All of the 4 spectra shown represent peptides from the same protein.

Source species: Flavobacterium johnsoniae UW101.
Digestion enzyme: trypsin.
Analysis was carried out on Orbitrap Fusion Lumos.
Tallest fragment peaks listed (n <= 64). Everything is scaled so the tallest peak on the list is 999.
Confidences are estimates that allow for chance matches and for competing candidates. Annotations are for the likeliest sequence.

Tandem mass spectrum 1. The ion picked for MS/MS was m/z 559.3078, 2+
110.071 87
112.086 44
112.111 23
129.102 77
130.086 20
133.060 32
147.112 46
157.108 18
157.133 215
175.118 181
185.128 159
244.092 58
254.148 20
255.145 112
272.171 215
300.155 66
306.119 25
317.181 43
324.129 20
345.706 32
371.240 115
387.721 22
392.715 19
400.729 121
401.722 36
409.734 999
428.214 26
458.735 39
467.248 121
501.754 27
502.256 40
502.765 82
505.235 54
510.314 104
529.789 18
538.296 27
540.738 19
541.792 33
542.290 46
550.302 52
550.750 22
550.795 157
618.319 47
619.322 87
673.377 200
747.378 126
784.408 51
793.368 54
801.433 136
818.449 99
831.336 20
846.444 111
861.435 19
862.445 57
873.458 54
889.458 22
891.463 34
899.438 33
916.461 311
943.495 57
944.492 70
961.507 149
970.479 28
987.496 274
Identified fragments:
  112.086 immonium R-17
  157.108 y1-18
  157.133 a2
  175.118 y1
  185.128 b2
  244.092 internal-DQ
  255.145 y2-17
  272.171 y2
  300.155 b3
  345.706 y5^2
  371.240 y3
  409.734 y6^2
  428.214 b4
  458.735 y7-17^2
  467.248 y7^2
  502.765 y8^2
  510.314 y4-17
  550.302 precursor-18^2
  550.795 precursor-17^2
  673.377 y5-17
  747.378 b6
  801.433 y6-17
  818.449 a7
  846.444 b7
  916.461 y7-17
  943.495 b8
  987.496 y8-17
Putative peptide: LADQYRVPR
ID confidence: 0.99

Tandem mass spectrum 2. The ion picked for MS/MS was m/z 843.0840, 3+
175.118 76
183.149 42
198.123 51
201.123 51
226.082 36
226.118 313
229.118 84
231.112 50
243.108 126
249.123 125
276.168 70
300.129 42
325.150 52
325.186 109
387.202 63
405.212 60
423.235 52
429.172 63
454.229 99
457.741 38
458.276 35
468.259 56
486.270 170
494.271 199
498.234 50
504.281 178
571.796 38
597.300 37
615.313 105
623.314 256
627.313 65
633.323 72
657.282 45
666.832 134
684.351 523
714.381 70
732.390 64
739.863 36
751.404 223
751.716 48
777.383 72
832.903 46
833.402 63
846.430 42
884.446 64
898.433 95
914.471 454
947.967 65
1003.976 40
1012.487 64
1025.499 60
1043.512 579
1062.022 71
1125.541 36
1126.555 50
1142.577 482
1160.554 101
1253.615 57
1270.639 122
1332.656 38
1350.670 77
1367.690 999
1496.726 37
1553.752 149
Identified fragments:
  175.118 y1
  198.123 internal-PQ-28
  201.123 internal-VE-28
  226.118 internal-PQ
  229.118 internal-VE
  243.108 internal-NQ
  249.123 a2
  276.168 y2
  300.129 internal-NQG
  325.186 internal-PQV
  387.202 b3-18
  405.212 b3
  423.235 y3
  429.172 internal-NQGE
  454.229 internal-EPQV
  457.741 y7^2
  486.270 b4-18
  494.271 y4
  504.281 b4
  571.796 y9^2
  615.313 b5-18
  623.314 y5
  627.313 y10-17^2
  633.323 b5
  684.351 y11^2
  714.381 b6-18
  732.390 b6
  739.863 y12-18^2
  751.404 y6
  777.383 y13^2
  832.903 y14-17^2
  833.402 y14-17^2 M+1
  846.430 b7
  898.433 y15^2
  914.471 y7
  947.967 y16^2
  1003.976 y17-17^2
  1012.487 y17^2
  1025.499 y8-18
  1043.512 y8
  1062.022 y18^2
  1126.555 b19^2
  1142.577 y9
  1160.554 b10
  1253.615 y10-17
  1270.639 y10
  1350.670 y11-17
  1367.690 y11
  1496.726 y12
  1553.752 y13
Putative peptide: EFKVEVNQGEPQVEYKEAFTR
ID confidence: 0.99

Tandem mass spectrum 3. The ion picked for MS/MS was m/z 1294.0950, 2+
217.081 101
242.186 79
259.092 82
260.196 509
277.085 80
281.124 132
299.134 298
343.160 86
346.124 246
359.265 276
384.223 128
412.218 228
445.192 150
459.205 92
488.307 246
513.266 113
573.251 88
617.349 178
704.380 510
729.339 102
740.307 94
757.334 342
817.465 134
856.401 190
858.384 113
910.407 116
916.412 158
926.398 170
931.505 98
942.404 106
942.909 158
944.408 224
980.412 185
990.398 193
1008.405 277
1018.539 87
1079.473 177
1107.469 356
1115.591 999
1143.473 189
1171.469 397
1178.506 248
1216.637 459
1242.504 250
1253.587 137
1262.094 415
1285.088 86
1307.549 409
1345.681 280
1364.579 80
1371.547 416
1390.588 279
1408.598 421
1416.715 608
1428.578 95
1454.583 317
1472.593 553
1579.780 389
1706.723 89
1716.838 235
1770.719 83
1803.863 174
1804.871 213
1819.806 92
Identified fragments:
  217.081 internal-SE
  242.186 y2-18
  259.092 internal-EE
  260.196 y2
  277.085 internal-M(+15.99)E
  281.124 internal-PSN-18
  299.134 internal-PSN
  343.160 b4-18
  346.124 internal-SEE
  359.265 y3
  412.218 internal-PSNI
  445.192 internal-SEEV
  459.205 internal-ISEE
  488.307 y4
  573.251 b6-64
  617.349 y5
  704.380 y6
  817.465 y7
  931.505 y8
  942.404 b17^2
  942.909 b17^2 M+1
  944.408 b9-64
  980.412 a9
  990.398 b9-18
  1008.405 b9
  1018.539 y9
  1107.469 b10-64
  1115.591 y10
  1143.473 a10
  1171.469 b10
  1178.506 b11-64
  1216.637 y11
  1242.504 b11
  1262.094 precursor-64^2
  1285.088 precursor-18^2
  1307.549 b12-64
  1345.681 y12
  1371.547 b12
  1408.598 b13-64
  1416.715 y13
  1454.583 b13-18
  1472.593 b13
  1579.780 y14
  1706.723 b16-64
  1716.838 y15
  1770.719 b16
  1803.863 y16
  1804.871 y16 M+1
  1819.806 b17-64
Putative peptide: ATSTM(+15.99)EFSHYAETPSNISEEVIK
ID confidence: 0.99

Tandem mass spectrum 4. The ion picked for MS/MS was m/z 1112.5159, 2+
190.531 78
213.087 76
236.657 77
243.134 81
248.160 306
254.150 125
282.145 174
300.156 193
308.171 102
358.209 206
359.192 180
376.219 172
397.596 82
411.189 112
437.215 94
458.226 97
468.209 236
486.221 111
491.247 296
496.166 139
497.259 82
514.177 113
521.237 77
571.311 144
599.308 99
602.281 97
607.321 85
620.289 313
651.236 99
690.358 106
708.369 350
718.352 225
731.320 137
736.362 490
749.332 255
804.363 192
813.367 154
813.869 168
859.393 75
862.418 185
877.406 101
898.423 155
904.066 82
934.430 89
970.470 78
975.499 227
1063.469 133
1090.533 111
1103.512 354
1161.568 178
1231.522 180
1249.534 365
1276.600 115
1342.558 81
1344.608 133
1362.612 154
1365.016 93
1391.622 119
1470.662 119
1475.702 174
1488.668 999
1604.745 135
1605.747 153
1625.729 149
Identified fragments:
  213.087 internal-PD
  243.134 internal-IE
  248.160 y2
  282.145 b3-18
  300.156 b3
  308.171 internal-GIH
  358.209 y3-18
  359.192 y3-17
  376.219 y3
  411.189 b4-18
  437.215 internal-EGIH
  458.226 a5
  468.209 b5-18
  486.221 b5
  491.247 y4
  514.177 internal-PDDAD
  571.311 a6
  599.308 b6
  602.281 y5-18
  620.289 y5
  708.369 a7
  718.352 b7-18
  731.320 y6-18
  736.362 b7
  749.332 y6
  804.363 y14-18^2
  813.367 y14^2
  813.869 y14^2 M+1
  862.418 y7
  898.423 y16^2
  975.499 y8
  1063.469 b10
  1090.533 y9
  1103.512 precursor-18^2
  1161.568 y10
  1231.522 b12-18
  1249.534 b12
  1276.600 y11
  1344.608 b13-18
  1362.612 b13
  1391.622 y12
  1470.662 y13-18
  1475.702 b14
  1488.668 y13
  1604.745 b15
  1605.747 b15 M+1
  1625.729 y14
Putative peptide: EGIEGIHPDDADLLEEDQTK
ID confidence: 0.99

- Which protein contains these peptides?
  Elongation factor G (fusA, A5FMY3).

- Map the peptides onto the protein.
  LADQYRVPR (133-141), EGIEGIHPDDADLLEEDQTK (298-317), EFKVEVNQGEPQVEYKEAFTR (487-507), ATSTMEFSHYAETPSNISEEVIK (690-712).

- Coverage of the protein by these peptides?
  The protein has 718 residues and they cover 73 of them (10%).